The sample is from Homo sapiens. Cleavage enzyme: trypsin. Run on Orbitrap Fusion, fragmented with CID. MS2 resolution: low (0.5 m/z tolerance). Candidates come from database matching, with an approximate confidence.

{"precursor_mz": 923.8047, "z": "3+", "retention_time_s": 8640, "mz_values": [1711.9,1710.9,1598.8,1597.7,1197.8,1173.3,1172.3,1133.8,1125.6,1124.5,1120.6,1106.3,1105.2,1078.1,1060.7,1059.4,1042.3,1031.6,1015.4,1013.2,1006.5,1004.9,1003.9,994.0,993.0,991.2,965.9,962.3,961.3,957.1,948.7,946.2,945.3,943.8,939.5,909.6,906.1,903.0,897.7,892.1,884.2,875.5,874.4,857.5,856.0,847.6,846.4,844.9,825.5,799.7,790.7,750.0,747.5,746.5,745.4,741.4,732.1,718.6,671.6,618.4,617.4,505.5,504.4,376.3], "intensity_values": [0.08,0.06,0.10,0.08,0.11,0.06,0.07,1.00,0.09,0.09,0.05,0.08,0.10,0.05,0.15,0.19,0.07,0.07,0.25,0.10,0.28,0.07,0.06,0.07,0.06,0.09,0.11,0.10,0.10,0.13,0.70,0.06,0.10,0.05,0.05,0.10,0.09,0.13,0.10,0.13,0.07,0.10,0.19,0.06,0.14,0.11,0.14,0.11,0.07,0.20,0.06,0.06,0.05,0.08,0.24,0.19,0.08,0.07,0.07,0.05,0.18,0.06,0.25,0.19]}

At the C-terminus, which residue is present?
Lysine, K.

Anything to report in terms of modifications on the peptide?
Yes: a TMT 6/10/11-plex tag on the N-terminus and a TMT 6/10/11-plex tag on K21.

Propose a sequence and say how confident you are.
[+229.1629]-SAEDLTDGSYDDVLNAEQLQK[+229.1629]
Conf.: very likely, 90%
Not ruled out: none

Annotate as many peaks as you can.
- 376.3: y1
- 504.4: y2
- 617.4: y3
- 874.4: y5
- 945.3: y6
- 1059.4: y7
- 846.4: b6
- 961.3: b7
- 1105.2: b9
- 750.0: b12(2+)
- 1597.7: b13
- 799.7: b13(2+)
- 1710.9: b14
- 856.0: b14(2+)
- 948.7: b16(2+)
- 1133.8: b19(2+)
- 1197.8: b20(2+)
- 857.5: y5-NH3
- 1060.7: y17-H2O(2+)
- 939.5: b16-H2O(2+)
- 1124.5: b19-H2O(2+)
- 745.4: y4 or b5
- 1013.2: y16(2+) or b17(2+)
- 505.5: y2 13C
- 618.4: y3 13C
- 875.5: y5 13C
- 946.2: y6 13C
- 1106.3: b9 13C
- 1598.8: b13 13C

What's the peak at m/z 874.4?
m/z 874.4 represents y5, namely the last 5 residues (EQLQK), charge 1+.

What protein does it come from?
Isoform 2 of Armadillo repeat-containing protein 10 (ARMC10, Q8N2F6-2), residues 45 to 65; the same sequence is also encoded elsewhere (other genes: 1).

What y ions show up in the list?
y1, y2, y3, y5, y6 and y7.

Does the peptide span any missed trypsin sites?
Missed cleavages: none.